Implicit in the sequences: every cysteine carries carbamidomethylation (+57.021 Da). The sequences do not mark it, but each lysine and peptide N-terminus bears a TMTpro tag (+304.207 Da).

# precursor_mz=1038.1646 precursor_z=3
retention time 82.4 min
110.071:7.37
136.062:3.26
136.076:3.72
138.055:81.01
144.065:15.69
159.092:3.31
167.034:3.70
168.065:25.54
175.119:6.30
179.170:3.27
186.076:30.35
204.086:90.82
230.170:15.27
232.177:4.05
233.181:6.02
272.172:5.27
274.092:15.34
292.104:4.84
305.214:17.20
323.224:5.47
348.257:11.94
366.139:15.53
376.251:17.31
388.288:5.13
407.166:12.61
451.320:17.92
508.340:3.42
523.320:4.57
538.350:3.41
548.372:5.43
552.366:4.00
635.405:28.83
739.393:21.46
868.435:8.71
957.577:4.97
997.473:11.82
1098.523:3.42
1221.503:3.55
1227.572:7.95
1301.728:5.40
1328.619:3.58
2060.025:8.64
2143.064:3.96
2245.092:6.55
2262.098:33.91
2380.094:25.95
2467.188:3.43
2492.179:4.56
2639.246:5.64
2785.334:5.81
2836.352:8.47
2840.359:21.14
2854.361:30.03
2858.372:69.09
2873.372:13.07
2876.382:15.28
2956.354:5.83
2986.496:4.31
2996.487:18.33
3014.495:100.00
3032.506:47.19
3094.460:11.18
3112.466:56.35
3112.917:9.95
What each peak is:
y1 +K	451.320
y2 +S	538.350
y3 +P	635.405
b1 +A	376.251
b2 +F	523.320
b4 +TD	739.393
b5 +E	868.435
b6 +E	997.473
b7 +T	1098.523
b8 +E	1227.572
b9 +T	1328.619
y6-H3PO4	957.577
y9-H3PO4	1301.728
y20-H3PO4	2492.179
y21-H3PO4	2639.246
b19-H3PO4	2380.094
a1	348.257
precursor	3112.466
imm W	159.092
cleaved tag	305.214
Suggested sequence: AFTDEETETQAGEASWPRS[Phospho]PSK, very high
Modifications: phosphorylation on S19 | Molecular formula: C119[13C]14H205N30[15N]4O49P | Error: +1.2 ppm | Cleavages seen: 11 of 21 | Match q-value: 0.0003

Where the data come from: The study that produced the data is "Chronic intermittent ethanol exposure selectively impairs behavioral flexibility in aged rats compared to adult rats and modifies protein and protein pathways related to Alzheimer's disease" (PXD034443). The sample is from Rattus norvegicus. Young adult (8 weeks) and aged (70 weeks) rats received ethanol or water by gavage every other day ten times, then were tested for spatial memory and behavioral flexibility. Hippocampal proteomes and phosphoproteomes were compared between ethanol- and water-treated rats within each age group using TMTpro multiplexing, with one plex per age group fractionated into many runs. The sample: material: hippocampus; time: aged (70 weeks old at start); extract: phosphopeptide enrichment; tmt mix: ethanol gavage and water gavage rats; fraction: 5. Proteolysis was carried out with trypsin. The peptides were measured on Q Exactive HF.